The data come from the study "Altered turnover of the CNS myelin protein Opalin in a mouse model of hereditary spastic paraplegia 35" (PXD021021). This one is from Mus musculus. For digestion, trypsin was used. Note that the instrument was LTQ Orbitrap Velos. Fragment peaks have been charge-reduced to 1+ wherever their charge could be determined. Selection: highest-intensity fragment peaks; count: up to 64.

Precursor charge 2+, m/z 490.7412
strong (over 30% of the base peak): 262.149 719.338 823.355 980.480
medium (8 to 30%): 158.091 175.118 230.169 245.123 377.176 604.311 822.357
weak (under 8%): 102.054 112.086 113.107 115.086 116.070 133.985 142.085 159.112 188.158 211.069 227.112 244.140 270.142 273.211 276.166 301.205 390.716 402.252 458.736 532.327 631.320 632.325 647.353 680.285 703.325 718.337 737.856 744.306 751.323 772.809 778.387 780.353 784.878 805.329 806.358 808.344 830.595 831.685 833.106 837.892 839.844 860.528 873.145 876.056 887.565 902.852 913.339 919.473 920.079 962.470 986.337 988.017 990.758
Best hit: (tmt)-ATSDDSR [probable]
Monoisotopic mass: 979.4773 Da; Share of listed intensity explained: 65%; Bonds covered: 5 of 6; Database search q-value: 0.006; Measured neutral mass: 979.468 Da; Order not shown by the fragments: S3-D4
Annotated peaks:
  112.09 imm R-NH3
  158.09 y1-NH3
  175.12 y1
  230.17 cleaved tag
  244.14 y2-H2O
  245.12 y2-NH3
  262.15 y2
  273.21 a1
  301.21 b1
  377.18 y3
  402.25 b2
  604.31 b4
  680.29 y6
  719.34 b5
  806.36 b6
  980.48 prec